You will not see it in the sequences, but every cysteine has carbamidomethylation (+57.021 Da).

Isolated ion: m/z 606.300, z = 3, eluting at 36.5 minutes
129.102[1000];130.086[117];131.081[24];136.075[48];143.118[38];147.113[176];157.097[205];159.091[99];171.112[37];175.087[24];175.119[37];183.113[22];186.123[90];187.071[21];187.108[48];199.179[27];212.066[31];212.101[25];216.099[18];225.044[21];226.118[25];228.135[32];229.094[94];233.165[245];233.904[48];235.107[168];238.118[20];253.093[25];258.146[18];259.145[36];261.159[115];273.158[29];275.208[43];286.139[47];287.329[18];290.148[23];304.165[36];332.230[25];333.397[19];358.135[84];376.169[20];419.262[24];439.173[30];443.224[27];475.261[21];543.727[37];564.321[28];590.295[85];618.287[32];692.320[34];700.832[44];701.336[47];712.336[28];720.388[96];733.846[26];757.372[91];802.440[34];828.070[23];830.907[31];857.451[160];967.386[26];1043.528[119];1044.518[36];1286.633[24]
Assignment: (carb)-IFINNEWHDSVSGKK
Match confidence: 90%
Mods: carbamylation on the N-terminus | Calculated mass: 1815.8904 Da | Share of listed intensity explained: 72% | Protein: Aldehyde dehydrogenase 1A1 (ALDH1A1, P00352) | Taxon: Homo sapiens | Stretches of unproven order: N4-E6, D9-V11
Identified fragments: [(147.113, "y1"), (275.208, "y2"), (332.230, "y3"), (419.262, "y4"), (720.388, "y7"), (857.451, "y8"), (1043.528, "y9"), (700.832, "y12++"), (757.372, "y13++"), (830.907, "y14++"), (157.097, "b1"), (304.165, "b2"), (130.086, "y1-NH3"), (692.320, "y12-NH3++"), (129.102, "a1"), (186.123, "internal-GK"), (187.108, "internal-SV"), (228.135, "internal-IN"), (229.094, "internal-NN"), (233.165, "internal-FI-CO"), (253.093, "internal-HD"), (261.159, "internal-FI"), (273.158, "internal-SGK"), (358.135, "internal-NNE"), (439.173, "internal-WHD"), (159.091, "immonium W"), (701.336, "y12++ isotope")]

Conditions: The sample is from Homo sapiens. Sample conditions: material: lung tissue; clinical group: adjacent non-tumor lung; method: label-free LC-MS/MS, Q Exactive, basic reversed-phase fractionation; fraction: bRPLC fraction 02. Digested with trypsin. These are HCD spectra.